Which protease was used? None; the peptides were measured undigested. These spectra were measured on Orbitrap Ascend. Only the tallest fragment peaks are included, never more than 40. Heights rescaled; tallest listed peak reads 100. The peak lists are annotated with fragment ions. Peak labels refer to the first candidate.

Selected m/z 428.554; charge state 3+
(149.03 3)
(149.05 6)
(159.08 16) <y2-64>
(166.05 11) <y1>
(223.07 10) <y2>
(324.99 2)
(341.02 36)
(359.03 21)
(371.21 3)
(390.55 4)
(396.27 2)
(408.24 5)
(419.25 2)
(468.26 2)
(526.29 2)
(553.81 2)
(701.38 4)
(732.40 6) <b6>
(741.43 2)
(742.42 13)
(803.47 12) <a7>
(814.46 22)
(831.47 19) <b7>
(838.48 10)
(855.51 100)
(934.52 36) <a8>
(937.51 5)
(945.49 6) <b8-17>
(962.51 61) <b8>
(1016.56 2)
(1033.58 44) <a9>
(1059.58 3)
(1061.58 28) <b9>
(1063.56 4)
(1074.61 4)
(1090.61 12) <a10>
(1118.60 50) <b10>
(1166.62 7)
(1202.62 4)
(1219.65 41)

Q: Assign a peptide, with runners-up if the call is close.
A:
  RPRHQGVMVGM(ox): near certain

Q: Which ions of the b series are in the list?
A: b6, b7, b8, b9 and b10.